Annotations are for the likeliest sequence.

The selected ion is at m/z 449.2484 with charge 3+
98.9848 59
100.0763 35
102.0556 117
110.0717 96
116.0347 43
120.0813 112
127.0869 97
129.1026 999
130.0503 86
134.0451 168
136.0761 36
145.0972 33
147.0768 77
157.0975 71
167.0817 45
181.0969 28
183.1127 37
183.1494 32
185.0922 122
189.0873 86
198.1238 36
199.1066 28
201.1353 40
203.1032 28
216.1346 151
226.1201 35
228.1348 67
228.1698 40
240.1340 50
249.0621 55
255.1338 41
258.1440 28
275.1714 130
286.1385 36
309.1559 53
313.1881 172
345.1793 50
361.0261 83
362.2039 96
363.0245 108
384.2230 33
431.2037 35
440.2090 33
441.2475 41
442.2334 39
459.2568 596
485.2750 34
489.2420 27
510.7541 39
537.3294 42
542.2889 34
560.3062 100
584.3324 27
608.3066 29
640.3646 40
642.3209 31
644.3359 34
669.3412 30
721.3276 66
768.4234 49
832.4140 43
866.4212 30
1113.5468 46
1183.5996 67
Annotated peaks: 459.2568 (y4+) | 313.1881 (internal-PSK) | 275.1714 (y2+) | 102.0556 (immonium E) | 560.3062 (y5+) | 362.2039 (y3+) | 130.0503 (y1-NH3+) | 147.0768 (y1+) | 228.1348 (internal-AGV) | 345.1793 (y3-NH3+) | 768.4234 (b8-H2O+) | 441.2475 (y4-H2O+) | 228.1698 (b2+) | 442.2334 (y4-NH3+) | 286.1385 (internal-GVE) | 542.2889 (y5-H2O+) | 258.1440 (y2-NH3+)
Suggested sequence: VKAGVETTTPSKQ
Reliability: almost certain, 99%
Alternatives: -
PTMs: none; Share of listed intensity explained: 33%; Backbone bonds with an ion: 6 of 12; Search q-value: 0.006; Precursor neutral mass: 1344.723 Da

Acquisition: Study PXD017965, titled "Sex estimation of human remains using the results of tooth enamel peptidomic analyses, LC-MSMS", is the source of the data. Taxon: Homo sapiens. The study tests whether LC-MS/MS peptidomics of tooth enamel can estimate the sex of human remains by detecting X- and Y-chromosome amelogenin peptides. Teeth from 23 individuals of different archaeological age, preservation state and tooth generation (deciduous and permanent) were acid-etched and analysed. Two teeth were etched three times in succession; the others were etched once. Sample conditions: material: tooth enamel (archaeological remains). The peptides were analyzed without enzymatic digestion. The spectra were recorded on Q Exactive.